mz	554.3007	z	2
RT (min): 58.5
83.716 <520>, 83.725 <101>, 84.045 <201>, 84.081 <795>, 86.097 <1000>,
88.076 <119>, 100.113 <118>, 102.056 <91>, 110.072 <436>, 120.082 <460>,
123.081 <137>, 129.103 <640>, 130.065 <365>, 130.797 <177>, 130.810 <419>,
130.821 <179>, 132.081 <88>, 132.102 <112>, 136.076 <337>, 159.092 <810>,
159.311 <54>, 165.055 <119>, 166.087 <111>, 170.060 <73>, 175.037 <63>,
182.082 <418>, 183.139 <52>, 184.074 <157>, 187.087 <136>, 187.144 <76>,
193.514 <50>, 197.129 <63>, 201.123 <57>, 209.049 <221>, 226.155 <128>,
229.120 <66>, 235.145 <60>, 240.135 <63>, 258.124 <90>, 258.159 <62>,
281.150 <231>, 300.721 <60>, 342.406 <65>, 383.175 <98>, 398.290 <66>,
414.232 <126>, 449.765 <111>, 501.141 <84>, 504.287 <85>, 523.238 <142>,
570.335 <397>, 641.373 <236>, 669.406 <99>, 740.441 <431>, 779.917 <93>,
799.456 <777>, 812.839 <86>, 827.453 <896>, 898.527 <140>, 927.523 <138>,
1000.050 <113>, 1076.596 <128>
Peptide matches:
1) RLKGDAWVY - 99%
Modified residues: none
Molecular formula: C52H78N14O13
Monoisotopic mass: 1106.5873 Da
Precursor error: -0.4 ppm
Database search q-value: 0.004
Protein: Maternal embryonic leucine zipper kinase (MELK, Q14680)
Residues: 630-638
Organism: Homo sapiens
Precursor neutral mass: 1106.587 Da
Fragment annotation:
  84.081 immonium K-NH3
  86.097 immonium L/I
  136.076 immonium Y
  159.092 immonium W
  182.082 y1
  281.150 y2
  398.290 b3
  414.232 b7²⁺
  570.335 b5
  641.373 b6
  799.456 a7
  827.453 b7

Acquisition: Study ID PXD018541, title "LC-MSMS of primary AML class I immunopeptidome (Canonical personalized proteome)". Taxon: Homo sapiens. Conditions of this sample: material: leukemic blasts; clinical group: acute myeloid leukemia; extract: MHC class I peptides. Digestion: none; peptides measured without protease treatment. The instrument used was Q Exactive HF.